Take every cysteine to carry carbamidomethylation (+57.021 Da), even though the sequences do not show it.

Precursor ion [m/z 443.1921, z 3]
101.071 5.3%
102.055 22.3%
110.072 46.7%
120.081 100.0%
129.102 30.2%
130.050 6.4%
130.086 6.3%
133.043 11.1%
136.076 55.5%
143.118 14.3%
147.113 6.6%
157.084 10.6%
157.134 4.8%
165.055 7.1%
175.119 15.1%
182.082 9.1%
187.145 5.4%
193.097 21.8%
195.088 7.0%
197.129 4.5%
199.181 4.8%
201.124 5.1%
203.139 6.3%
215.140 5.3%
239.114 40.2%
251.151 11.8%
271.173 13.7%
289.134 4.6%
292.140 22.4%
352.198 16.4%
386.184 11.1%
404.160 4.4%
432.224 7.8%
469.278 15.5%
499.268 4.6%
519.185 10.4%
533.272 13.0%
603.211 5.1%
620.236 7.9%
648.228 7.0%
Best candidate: CKDDEFTHLY
Probability: 95%
Mods: only the fixed ones
Calculated mass: 1326.5551 Da
Precursor mass error: -0.4 ppm
Matched intensity: 63%
Bonds covered: 7 of 9
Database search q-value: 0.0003
Protein match: Calreticulin (Calr, P14211)
Order not shown by the fragments: C1-K2, H8-L9
Annotated peaks: imm(E) (102.06), imm(H) (110.07), imm(F) (120.08), a(1) (133.04), imm(Y) (136.08), y(1) (182.08), TH internal (239.11), HL internal (251.15), b(2) (289.13), THL internal (352.20), FTH internal (386.18), b(3) (404.16), y(3) (432.22), FTHL internal (499.27), b(4) (519.19), y(4) (533.27), a(5) (620.24), b(5) (648.23)

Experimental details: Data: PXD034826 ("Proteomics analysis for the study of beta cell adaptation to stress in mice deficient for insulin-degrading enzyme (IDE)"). Sample source (organism): Mus musculus. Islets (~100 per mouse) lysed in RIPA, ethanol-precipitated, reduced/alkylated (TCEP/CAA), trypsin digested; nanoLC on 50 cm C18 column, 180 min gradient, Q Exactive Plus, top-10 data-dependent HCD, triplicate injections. Recorded for this sample: strain: NOD; material: pancreatic islets. Proteolysis: trypsin. Charge deconvolution was applied to those fragments whose charge was readable.